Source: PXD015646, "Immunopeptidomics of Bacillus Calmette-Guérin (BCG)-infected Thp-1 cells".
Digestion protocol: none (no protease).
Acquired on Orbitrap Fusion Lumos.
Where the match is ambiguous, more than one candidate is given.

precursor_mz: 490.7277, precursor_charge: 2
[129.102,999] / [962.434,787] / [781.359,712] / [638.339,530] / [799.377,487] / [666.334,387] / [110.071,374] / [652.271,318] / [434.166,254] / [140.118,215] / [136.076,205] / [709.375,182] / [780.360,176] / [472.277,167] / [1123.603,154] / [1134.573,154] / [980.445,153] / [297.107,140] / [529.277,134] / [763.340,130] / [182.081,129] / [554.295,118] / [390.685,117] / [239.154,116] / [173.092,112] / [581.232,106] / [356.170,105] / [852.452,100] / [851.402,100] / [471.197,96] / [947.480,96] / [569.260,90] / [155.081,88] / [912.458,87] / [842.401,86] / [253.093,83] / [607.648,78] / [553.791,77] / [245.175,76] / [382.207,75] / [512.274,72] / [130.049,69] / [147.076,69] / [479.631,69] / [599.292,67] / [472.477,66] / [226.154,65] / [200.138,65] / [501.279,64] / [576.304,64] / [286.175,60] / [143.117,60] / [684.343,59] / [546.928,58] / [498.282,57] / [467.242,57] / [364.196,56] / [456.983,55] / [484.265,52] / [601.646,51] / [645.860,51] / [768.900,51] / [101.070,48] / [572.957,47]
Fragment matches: 182.08 -> y1 | 297.11 -> y2 | 434.17 -> y3 | 581.23 -> y4 | 652.27 -> y5 | 780.36 -> y6 | 390.69 -> y6^2+ | 851.40 -> y7 | 684.34 -> b6 | 799.38 -> b7 | 763.34 -> y6-17 | 382.21 -> b4-18 | 529.28 -> b5-18 | 666.33 -> b6-18 | 781.36 -> b7-18 | 173.09 -> a2 | 980.45 -> precursor | 200.14 -> internal AK | 253.09 -> internal HD | 356.17 -> internal AFH | 471.20 -> internal AFHD | 484.27 -> internal KAFH | 110.07 -> imm. H | 136.08 -> imm. Y
Top candidate: EAKAFHDY
Match probability: 0.99
Modified residues: none | Molecular formula: C45H61N11O14 | Precursor mass error: +0.9 ppm | Bond coverage: 7 of 7 | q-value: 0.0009 | Order taken from the database: none